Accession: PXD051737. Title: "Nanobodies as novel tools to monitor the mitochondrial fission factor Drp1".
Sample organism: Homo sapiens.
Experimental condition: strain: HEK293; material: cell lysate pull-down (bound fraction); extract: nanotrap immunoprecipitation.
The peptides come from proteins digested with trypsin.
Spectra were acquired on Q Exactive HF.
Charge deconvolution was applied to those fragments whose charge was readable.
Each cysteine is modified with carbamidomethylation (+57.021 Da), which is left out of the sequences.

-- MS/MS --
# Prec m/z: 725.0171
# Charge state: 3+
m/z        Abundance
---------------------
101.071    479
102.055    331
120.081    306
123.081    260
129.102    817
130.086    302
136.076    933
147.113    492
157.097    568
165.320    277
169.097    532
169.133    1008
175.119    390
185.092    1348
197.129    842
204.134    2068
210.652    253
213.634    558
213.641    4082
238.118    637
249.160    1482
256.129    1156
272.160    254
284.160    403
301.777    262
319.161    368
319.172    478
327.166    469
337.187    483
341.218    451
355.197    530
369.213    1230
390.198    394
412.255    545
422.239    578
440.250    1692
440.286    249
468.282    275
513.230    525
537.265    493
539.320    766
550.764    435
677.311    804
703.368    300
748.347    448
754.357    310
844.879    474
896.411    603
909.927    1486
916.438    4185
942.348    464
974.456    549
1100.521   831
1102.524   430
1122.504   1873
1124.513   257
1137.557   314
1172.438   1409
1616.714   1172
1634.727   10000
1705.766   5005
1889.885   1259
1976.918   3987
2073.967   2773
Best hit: VPSALAPASQEPSPAASAEADGK and a sodium ion in place of a proton (+21.982 Da), position not fixed by the fragments
Match confidence: 0.90
Next best: none found
Precursor neutral mass: 2172.029 Da
Fragment matches:
| m/z | ion |
|---|---|
| 101.071 | imm Q |
| 102.055 | imm E |
| 129.102 | y1-H2O |
| 130.086 | y1-NH3 |
| 147.113 | y1 |
| 157.097 | int PS-CO |
| 169.097 | int AP |
| 169.133 | a2 |
| 185.092 | int PS |
| 197.129 | b2 |
| 204.134 | y2 |
| 238.118 | int PSA-H2O |
| 256.129 | int PSA |
| 272.160 | int SAL |
| 284.160 | b3 |
| 319.161 | y3 |
| 327.166 | int APAS |
| 337.187 | b4-H2O |
| 355.197 | b4 |
| 369.213 | int PSAL |
| 390.198 | y4 |
| 440.250 | int PSALA |
| 440.286 | a5 |
| 468.282 | b5 |
| 539.320 | b6 |
| 550.764 | y12++ |
| 677.311 | y7 |
| 748.347 | y8 |
| 844.879 | y18-NH3++ |
| 909.927 | y19++ |
| 916.438 | y10 |
| 1100.521 | y12 |
| 1616.714 | y17-H2O |
| 1634.727 | y17 |
| 1705.766 | y18 |
| 1889.885 | y20 |
| 1976.918 | y21 |
| 2073.967 | y22 |